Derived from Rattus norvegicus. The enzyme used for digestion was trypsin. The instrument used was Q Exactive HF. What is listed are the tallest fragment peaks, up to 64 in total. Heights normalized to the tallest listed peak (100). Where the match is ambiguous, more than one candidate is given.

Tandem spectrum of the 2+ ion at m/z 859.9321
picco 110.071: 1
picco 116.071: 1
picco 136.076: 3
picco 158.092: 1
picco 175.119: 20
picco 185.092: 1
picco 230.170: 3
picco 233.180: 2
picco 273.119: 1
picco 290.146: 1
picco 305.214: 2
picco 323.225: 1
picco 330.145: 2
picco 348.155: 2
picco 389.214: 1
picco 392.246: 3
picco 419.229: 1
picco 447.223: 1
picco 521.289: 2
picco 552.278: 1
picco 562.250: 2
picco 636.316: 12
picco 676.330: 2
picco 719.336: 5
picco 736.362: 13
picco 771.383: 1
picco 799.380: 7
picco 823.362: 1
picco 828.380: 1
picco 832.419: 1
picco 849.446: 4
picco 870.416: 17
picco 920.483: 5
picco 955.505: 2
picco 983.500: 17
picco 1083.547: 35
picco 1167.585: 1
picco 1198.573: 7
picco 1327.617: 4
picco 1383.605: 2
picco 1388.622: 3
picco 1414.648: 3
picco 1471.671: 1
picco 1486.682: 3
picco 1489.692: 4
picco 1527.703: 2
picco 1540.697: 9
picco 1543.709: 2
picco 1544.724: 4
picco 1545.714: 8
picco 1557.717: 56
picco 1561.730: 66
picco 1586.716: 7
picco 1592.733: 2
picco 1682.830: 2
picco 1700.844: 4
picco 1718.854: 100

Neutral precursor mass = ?
Neutral mass: 1717.850 Da; formula: (m/z − 1.00728) × 2.

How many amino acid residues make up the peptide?
The peptide is 12 residues long.

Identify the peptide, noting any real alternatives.
[+304.2071]-SEDYALPSYVDR (firm, 99%)

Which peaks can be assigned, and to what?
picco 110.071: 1 unassigned
picco 116.071: 1 unassigned
picco 136.076: 3 Imm-Y
picco 158.092: 1 y1-NH3
picco 175.119: 20 y1
picco 185.092: 1 unassigned
picco 230.170: 3 unassigned
picco 233.180: 2 unassigned
picco 273.119: 1 y2-NH3
picco 290.146: 1 y2
picco 305.214: 2 whole tag
picco 323.225: 1 unassigned
picco 330.145: 2 internal PSY-H2O
picco 348.155: 2 internal PSY
picco 389.214: 1 y3
picco 392.246: 3 b1
picco 419.229: 1 unassigned
picco 447.223: 1 internal PSYV
picco 521.289: 2 b2
picco 552.278: 1 y4
picco 562.250: 2 internal PSYVD
picco 636.316: 12 b3
picco 676.330: 2 unassigned
picco 719.336: 5 y6-NH3
picco 736.362: 13 y6
picco 771.383: 1 a4
picco 799.380: 7 b4
picco 823.362: 1 unassigned
picco 828.380: 1 unassigned
picco 832.419: 1 y7-NH3
picco 849.446: 4 y7
picco 870.416: 17 b5
picco 920.483: 5 y8
picco 955.505: 2 a6
picco 983.500: 17 b6
picco 1083.547: 35 y9
picco 1167.585: 1 b8
picco 1198.573: 7 y10
picco 1327.617: 4 y11
picco 1383.605: 2 unassigned
picco 1388.622: 3 unassigned
picco 1414.648: 3 unassigned
picco 1471.671: 1 unassigned
picco 1486.682: 3 unassigned
picco 1489.692: 4 unassigned
picco 1527.703: 2 unassigned
picco 1540.697: 9 unassigned
picco 1543.709: 2 unassigned
picco 1544.724: 4 unassigned
picco 1545.714: 8 unassigned
picco 1557.717: 56 unassigned
picco 1561.730: 66 unassigned
picco 1586.716: 7 unassigned
picco 1592.733: 2 unassigned
picco 1682.830: 2 unassigned
picco 1700.844: 4 unassigned
picco 1718.854: 100 p